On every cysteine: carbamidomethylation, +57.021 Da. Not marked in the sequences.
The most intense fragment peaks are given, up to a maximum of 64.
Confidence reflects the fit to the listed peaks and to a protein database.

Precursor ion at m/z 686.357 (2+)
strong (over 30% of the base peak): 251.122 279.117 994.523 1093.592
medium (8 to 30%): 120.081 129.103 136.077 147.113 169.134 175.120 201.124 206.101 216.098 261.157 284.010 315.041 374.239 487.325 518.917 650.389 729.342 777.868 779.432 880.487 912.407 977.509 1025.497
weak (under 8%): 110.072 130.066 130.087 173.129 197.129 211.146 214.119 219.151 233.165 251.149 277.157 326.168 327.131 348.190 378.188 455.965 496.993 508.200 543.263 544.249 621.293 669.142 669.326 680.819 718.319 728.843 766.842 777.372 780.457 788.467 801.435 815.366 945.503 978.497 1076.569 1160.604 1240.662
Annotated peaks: 147.113 (y1+ +K); 261.157 (y2+ +N); 374.239 (y3+ +I); 487.325 (y4+ +L); 650.389 (y5+ +Y); 779.432 (y6+ +E); 880.487 (y7+ +T); 994.523 (y8+ +N); 1093.592 (y9+ +V); 1240.662 (y10+ +F); 279.117 (b2+ +MF); 378.188 (b3+ +V); 129.103 (y1-H2O+); 130.087 (y1-NH3+); 1076.569 (y9-NH3+); 251.122 (a2+); 214.119 (int. VN); 216.098 (int. NT); 277.157 (int. YL); 120.081 (F immonium); 136.077 (Y immonium)
Putative peptide: MFVNTEYLINK (prob. 99%)
Matched intensity: 61%
Organism: Homo sapiens
Precursor neutral mass: 1370.699 Da
Order not shown by the fragments: none

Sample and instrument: Derived from Homo sapiens. MS2 fragmentation method: HCD.